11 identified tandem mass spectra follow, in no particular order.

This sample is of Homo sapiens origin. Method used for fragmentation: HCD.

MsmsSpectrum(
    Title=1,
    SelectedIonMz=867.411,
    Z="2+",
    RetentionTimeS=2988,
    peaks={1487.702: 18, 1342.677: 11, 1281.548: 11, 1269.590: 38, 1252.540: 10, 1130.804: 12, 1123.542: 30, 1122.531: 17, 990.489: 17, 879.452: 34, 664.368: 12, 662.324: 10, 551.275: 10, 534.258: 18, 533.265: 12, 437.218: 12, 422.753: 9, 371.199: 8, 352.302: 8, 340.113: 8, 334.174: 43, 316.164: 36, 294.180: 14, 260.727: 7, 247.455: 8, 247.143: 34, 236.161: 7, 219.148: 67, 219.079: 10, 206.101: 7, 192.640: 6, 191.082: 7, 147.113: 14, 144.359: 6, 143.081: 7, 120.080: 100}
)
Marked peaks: 147.11 (y1), 294.18 (y2), 551.28 (y4), 664.37 (y5), 879.45 (y7), 1122.53 (y9), 1269.59 (y10), 1487.70 (y12), 247.14 (b2), 334.17 (b3), 533.27 (y4-18), 534.26 (y4-17), 990.49 (y8-17), 316.16 (b3-18), 219.15 (a2), 191.08 (internal-SM-28), 219.08 (internal-SM), 120.08 (Imm-F)
Proposed peptide: VFSMFDQSQIQEFK - 99%

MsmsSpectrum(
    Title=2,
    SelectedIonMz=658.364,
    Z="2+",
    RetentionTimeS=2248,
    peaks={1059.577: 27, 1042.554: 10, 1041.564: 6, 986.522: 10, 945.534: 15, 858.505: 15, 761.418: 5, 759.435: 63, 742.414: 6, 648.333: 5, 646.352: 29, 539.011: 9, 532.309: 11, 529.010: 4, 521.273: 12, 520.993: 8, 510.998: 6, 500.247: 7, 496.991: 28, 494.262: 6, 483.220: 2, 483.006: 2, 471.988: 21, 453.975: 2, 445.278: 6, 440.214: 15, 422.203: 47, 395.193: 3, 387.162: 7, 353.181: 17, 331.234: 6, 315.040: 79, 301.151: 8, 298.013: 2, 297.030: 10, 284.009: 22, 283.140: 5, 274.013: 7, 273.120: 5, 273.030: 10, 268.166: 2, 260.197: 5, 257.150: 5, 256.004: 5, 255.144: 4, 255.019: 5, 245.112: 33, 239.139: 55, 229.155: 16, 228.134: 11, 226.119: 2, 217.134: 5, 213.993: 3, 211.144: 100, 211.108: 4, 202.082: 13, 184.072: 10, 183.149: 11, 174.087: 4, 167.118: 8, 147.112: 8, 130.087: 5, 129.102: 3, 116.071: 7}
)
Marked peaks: 147.11 (y1), 260.20 (y2), 331.23 (y3), 445.28 (y4), 532.31 (y5), 646.35 (y6), 759.44 (y7), 858.51 (y8), 945.53 (y9), 1059.58 (y10), 257.15 (b2), 129.10 (y1-18), 130.09 (y1-17), 742.41 (y7-17), 1041.56 (y10-18), 1042.55 (y10-17), 239.14 (b2-18), 353.18 (b3-18), 440.21 (b4-18), 116.07 (a1), 229.16 (a2), 273.12 (internal-SNA), 283.14 (internal-NSV-18), 301.15 (internal-NSV), 387.16 (internal-NSNA)
Proposed peptide: (+42.01)-TLNSVLNSNAIK - 99%

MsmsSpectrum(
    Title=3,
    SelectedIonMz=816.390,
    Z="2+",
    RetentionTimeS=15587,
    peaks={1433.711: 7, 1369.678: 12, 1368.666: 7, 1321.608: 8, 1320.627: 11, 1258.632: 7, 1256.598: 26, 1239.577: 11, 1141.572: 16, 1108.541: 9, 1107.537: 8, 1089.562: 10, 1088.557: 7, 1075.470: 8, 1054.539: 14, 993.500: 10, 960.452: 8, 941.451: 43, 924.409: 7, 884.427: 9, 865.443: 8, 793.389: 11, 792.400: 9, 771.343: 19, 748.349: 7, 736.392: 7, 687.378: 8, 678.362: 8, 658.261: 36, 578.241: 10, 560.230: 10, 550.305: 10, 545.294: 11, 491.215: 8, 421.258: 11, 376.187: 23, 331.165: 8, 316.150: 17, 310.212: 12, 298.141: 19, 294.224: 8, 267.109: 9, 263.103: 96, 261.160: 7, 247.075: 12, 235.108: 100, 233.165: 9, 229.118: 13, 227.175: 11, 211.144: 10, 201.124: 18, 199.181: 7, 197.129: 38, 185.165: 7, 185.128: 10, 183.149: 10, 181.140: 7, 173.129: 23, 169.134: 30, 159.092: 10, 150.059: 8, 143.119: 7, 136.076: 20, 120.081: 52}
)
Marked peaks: 150.06 (y1), 658.26 (y5), 771.34 (y6), 884.43 (y7), 941.45 (y8), 1054.54 (y9), 1141.57 (y10), 1256.60 (y11), 1369.68 (y12), 263.10 (b2), 376.19 (b3), 491.22 (b4), 578.24 (b5), 748.35 (b7), 1368.67 (b12), 247.08 (y2-17), 924.41 (y8-17), 1239.58 (y11-17), 560.23 (b5-18), 235.11 (a2), 173.13 (internal-SL-28), 199.18 (internal-LL-28), 201.12 (internal-SL), 227.18 (internal-LL), 229.12 (internal-ID), 233.17 (internal-FI-28), 261.16 (internal-FI), 267.11 (internal-HE), 298.14 (internal-IDS-18), 316.15 (internal-IDS), 421.26 (internal-GLLH), 120.08 (Imm-F)
Proposed peptide: DFIDSLGLLHEQNM - 99%

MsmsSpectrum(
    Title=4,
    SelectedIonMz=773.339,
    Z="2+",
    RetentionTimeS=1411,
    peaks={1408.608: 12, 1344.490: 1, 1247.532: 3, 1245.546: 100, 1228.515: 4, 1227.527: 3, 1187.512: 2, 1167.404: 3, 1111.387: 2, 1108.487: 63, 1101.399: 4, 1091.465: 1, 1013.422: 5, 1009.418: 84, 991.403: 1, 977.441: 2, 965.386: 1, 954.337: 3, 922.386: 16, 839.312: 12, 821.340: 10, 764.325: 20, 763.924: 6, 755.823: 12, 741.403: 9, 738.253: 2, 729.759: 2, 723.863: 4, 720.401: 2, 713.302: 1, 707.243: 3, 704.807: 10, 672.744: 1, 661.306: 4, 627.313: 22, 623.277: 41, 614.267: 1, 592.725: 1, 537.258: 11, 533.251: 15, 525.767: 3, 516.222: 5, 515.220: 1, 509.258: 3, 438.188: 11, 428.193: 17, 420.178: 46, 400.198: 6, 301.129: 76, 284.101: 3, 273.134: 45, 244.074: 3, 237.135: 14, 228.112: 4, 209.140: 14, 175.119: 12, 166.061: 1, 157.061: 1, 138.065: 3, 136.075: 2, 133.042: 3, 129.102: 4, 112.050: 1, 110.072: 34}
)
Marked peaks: 175.12 (y1), 533.25 (y4), 661.31 (y5), 821.34 (y6), 922.39 (y7), 1009.42 (y8), 1108.49 (y9), 1245.55 (y10), 623.28 (y10^2+), 1408.61 (y11), 704.81 (y11^2+), 301.13 (b2), 438.19 (b3), 537.26 (b4), 1013.42 (b8), 516.22 (y4-17), 991.40 (y8-18), 1091.47 (y9-17), 1227.53 (y10-18), 1228.52 (y10-17), 614.27 (y10-18^2+), 420.18 (b3-18), 273.13 (a2), 509.26 (a4), 764.33 (prec-18^2+), 209.14 (internal-HV-28), 237.14 (internal-HV), 400.20 (internal-YHV), 110.07 (Imm-H), 133.04 (Imm-C(cam)), 136.08 (Imm-Y)
Proposed peptide: HYHVSTC(+57.02)QPTC(+57.02)R - 99%

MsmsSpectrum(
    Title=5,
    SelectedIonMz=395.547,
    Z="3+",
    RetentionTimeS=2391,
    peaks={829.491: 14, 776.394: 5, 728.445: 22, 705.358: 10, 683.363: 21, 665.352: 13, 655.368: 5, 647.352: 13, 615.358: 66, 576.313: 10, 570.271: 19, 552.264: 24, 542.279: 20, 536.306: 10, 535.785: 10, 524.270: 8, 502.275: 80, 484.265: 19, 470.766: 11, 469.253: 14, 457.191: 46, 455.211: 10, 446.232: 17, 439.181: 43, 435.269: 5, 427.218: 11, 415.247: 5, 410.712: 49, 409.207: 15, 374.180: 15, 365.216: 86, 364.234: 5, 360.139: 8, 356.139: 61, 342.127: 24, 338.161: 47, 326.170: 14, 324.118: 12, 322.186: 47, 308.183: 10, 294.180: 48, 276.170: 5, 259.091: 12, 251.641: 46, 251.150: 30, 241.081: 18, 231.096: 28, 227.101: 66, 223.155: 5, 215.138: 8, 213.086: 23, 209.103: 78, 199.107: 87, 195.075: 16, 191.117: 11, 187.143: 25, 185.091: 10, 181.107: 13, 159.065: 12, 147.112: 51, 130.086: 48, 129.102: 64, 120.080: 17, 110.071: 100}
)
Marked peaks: 147.11 (y1), 294.18 (y2), 365.22 (y3), 502.28 (y4), 251.64 (y4^2+), 615.36 (y5), 308.18 (y5^2+), 728.45 (y6), 829.49 (y7), 415.25 (y7^2+), 227.10 (b2), 457.19 (b4), 570.27 (b5), 683.36 (b6), 410.71 (b7^2+), 446.23 (b8^2+), 129.10 (y1-18), 130.09 (y1-17), 276.17 (y2-18), 484.27 (y4-18), 470.77 (y8-18^2+), 439.18 (b4-18), 552.26 (b5-18), 665.35 (b6-18), 199.11 (a2), 542.28 (a5), 655.37 (a6), 181.11 (internal-HA-28), 187.14 (internal-TI-28), 209.10 (internal-HA), 213.09 (internal-ET-18), 215.14 (internal-TI), 223.16 (internal-LH-28), 231.10 (internal-ET), 241.08 (internal-EE-18), 251.15 (internal-LH), 259.09 (internal-EE), 322.19 (internal-LHA), 342.13 (internal-EET-18), 360.14 (internal-EET), 364.23 (internal-ILH), 435.27 (internal-ILHA), 469.25 (internal-LHAF), 110.07 (Imm-H), 120.08 (Imm-F)
Proposed peptide: PEETILHAFK - 99%

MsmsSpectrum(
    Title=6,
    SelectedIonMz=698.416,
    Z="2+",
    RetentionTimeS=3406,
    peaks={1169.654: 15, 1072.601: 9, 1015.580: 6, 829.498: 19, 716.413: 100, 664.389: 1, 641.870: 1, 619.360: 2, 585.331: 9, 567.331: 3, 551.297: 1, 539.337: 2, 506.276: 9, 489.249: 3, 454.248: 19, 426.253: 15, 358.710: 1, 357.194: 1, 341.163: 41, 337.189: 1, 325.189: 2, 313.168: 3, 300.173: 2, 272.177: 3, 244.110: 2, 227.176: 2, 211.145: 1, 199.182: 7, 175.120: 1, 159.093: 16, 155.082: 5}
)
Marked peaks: 175.12 (y1), 506.28 (y4), 619.36 (y5), 716.41 (y6), 358.71 (y6^2+), 829.50 (y7), 1015.58 (y8), 1072.60 (y9), 1169.65 (y10), 585.33 (y10^2+), 641.87 (y11^2+), 227.18 (b2), 567.33 (b5), 489.25 (y4-17), 199.18 (a2), 539.34 (a5), 155.08 (internal-PG), 211.15 (internal-LP), 244.11 (internal-GW), 272.18 (internal-WL-28), 300.17 (internal-WL), 341.16 (internal-PGW), 357.19 (internal-GWL), 454.25 (internal-LPGW), 664.39 (internal-PGWLPL), 159.09 (Imm-W)
Proposed peptide: LLPGWLPLPSFR - 99%

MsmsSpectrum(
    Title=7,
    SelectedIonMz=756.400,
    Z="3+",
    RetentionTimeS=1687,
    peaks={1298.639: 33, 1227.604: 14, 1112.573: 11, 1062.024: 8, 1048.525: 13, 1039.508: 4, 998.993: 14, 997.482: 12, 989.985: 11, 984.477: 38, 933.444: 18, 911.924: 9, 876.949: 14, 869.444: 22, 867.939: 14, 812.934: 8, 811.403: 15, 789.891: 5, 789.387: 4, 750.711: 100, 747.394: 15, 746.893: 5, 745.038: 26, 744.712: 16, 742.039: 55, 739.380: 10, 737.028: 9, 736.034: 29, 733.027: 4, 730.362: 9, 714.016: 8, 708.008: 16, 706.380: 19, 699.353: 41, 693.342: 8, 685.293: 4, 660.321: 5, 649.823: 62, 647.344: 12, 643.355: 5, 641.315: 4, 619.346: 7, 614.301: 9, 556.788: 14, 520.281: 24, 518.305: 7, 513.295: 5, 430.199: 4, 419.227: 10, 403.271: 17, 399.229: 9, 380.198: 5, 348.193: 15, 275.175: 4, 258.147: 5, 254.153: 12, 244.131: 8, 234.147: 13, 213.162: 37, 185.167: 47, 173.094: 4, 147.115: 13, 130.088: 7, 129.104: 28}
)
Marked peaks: 147.12 (y1), 234.15 (y2), 348.19 (y3), 419.23 (y4), 520.28 (y5), 619.35 (y6), 706.38 (y7), 869.44 (y8), 984.48 (y9), 1112.57 (y10), 556.79 (y10^2+), 1227.60 (y11), 614.30 (y11^2+), 1298.64 (y12), 649.82 (y12^2+), 699.35 (y13^2+), 129.10 (y1-18), 130.09 (y1-17), 641.32 (y12-17^2+), 746.89 (y14-18^2+), 747.39 (y14-17^2+), 275.18 (a2), 399.23 (internal-IVAD), 430.20 (internal-ADKD)
Proposed peptide: (+42.01)-FLQTPKIVADKDYSVTANSK - 98%

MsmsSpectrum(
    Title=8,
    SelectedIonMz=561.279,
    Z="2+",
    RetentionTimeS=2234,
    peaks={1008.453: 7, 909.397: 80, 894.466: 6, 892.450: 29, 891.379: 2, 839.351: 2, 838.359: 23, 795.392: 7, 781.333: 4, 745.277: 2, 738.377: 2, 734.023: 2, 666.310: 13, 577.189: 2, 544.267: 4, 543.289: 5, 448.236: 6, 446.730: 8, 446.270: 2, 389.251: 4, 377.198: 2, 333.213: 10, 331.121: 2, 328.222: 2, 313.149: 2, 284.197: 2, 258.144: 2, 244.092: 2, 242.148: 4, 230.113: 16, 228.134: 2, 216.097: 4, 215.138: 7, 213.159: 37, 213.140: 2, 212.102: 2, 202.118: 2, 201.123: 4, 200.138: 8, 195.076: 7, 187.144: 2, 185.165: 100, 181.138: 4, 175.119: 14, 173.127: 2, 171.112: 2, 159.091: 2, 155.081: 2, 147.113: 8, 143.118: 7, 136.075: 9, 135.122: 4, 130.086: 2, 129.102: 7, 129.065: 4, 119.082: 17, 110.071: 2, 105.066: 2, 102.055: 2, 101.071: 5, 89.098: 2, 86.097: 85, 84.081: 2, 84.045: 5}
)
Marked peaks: 147.11 (y1), 333.21 (y3), 448.24 (y4), 666.31 (y6), 781.33 (y7), 838.36 (y8), 909.40 (y9), 1008.45 (y10), 213.16 (b2), 284.20 (b3), 129.10 (y1-18), 130.09 (y1-17), 891.38 (y9-18), 185.17 (a2), 101.07 (internal-AG-28), 129.07 (internal-AG), 143.12 (internal-VA-28), 171.11 (internal-VA), 228.13 (internal-VAG), 244.09 (internal-AGD), 331.12 (internal-AGDS), 84.08 (Imm-K-17), 86.10 (Imm-L/I)
Proposed peptide: LVAGDSMDSVK - 99%

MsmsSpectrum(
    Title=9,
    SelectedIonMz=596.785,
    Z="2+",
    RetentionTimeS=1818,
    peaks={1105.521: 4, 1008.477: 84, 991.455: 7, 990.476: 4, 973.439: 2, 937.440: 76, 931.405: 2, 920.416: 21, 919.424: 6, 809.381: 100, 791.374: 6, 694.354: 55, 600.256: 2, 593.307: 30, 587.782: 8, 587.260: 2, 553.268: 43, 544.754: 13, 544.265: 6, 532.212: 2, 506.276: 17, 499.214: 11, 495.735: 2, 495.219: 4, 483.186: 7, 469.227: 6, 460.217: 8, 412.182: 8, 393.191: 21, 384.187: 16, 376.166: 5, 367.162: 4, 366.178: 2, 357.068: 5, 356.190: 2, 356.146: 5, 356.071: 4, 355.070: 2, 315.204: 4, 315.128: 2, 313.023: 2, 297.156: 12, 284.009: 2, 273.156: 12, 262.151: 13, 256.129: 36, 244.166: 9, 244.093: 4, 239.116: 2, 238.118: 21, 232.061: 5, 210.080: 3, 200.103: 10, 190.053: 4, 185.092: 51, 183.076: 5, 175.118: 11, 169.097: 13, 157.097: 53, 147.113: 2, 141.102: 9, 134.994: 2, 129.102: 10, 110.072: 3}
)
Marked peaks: 175.12 (y1), 262.15 (y2), 393.19 (y3), 506.28 (y4), 593.31 (y5), 297.16 (y5^2+), 694.35 (y6), 809.38 (y7), 937.44 (y8), 469.23 (y8^2+), 1008.48 (y9), 1105.52 (y10), 553.27 (y10^2+), 185.09 (b2), 256.13 (b3), 384.19 (b4), 499.21 (b5), 600.26 (b6), 376.17 (y3-17), 791.37 (y7-18), 919.42 (y8-18), 920.42 (y8-17), 460.22 (y8-18^2+), 991.46 (y9-17), 495.74 (y9-18^2+), 544.27 (y10-18^2+), 544.75 (y10-17^2+), 238.12 (b3-18), 366.18 (b4-18), 367.16 (b4-17), 157.10 (a2), 356.19 (a4), 587.78 (prec-18^2+), 141.10 (internal-PA-28), 169.10 (internal-PA), 200.10 (internal-AQ), 244.09 (internal-QD), 315.13 (internal-AQD), 412.18 (internal-PAQD)
Proposed peptide: SPAQDTSIMSR - 99%

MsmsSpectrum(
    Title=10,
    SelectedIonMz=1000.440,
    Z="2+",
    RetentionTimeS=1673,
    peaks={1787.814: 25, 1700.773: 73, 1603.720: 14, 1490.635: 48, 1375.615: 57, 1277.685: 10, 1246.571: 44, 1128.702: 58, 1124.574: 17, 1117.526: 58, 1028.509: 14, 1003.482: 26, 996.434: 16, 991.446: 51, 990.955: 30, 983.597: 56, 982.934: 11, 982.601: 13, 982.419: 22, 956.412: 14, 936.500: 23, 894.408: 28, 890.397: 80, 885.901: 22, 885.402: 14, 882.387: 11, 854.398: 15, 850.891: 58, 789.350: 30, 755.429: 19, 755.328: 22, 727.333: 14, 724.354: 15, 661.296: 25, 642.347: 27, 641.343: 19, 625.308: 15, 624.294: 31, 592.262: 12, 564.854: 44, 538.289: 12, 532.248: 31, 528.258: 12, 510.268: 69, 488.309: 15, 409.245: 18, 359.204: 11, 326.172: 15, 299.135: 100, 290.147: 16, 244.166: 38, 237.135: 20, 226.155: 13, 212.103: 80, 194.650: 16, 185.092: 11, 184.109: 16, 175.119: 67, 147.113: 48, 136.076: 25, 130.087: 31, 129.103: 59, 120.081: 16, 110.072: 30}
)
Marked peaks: 175.12 (y1), 290.15 (y2), 532.25 (y4), 661.30 (y5), 789.35 (y6), 890.40 (y7), 1003.48 (y8), 1117.53 (y9), 1246.57 (y10), 1375.62 (y11), 1490.64 (y12), 1603.72 (y13), 1700.77 (y14), 850.89 (y14^2+), 1787.81 (y15), 894.41 (y15^2+), 212.10 (b2), 299.14 (b3), 624.29 (b6), 882.39 (b8), 996.43 (b9), 885.40 (y15-18^2+), 885.90 (y15-17^2+), 184.11 (a2), 990.96 (prec-18^2+), 991.45 (prec-17^2+), 185.09 (internal-SP), 326.17 (internal-PLD)
Proposed peptide: PNSPLDEENLTQENQDR as its M+1 isotope - 90%

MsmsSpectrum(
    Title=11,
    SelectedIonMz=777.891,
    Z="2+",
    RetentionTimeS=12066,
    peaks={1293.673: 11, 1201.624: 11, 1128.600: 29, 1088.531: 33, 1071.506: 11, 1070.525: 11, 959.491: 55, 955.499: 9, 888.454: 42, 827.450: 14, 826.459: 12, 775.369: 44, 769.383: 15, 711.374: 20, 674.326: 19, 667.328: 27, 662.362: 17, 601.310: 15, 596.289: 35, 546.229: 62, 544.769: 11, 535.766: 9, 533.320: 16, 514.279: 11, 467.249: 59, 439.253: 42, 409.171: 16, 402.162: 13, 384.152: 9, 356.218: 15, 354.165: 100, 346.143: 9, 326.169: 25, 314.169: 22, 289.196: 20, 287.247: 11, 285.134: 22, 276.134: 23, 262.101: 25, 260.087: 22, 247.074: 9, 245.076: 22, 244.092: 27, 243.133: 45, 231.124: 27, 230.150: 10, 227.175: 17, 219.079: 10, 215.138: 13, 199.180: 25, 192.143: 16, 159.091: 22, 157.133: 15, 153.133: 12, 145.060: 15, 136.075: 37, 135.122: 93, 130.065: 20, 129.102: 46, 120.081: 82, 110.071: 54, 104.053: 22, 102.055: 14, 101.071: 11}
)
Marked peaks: 262.10 (y2), 409.17 (y3), 546.23 (y4), 674.33 (y5), 775.37 (y6), 888.45 (y7), 959.49 (y8), 1088.53 (y9), 544.77 (y9^2+), 1201.62 (y10), 601.31 (y10^2+), 354.17 (b3), 467.25 (b4), 596.29 (b5), 667.33 (b6), 1293.67 (b11), 711.37 (b12^2+), 244.09 (y2-18), 245.08 (y2-17), 1070.53 (y9-18), 1071.51 (y9-17), 535.77 (y9-18^2+), 1128.60 (b10-18), 326.17 (a3), 439.25 (a4), 769.38 (prec-17^2+), 199.18 (internal-LL-28), 215.14 (internal-LT), 227.18 (internal-LL), 230.15 (internal-TK), 243.13 (internal-EL), 276.13 (internal-FQ), 285.13 (internal-HF), 314.17 (internal-LEA), 356.22 (internal-ELL), 514.28 (internal-TKHF), 101.07 (Imm-Q), 102.06 (Imm-E), 110.07 (Imm-H), 120.08 (Imm-F)
Proposed peptide: (-17.03)-QELLEALTKHFQD - 99%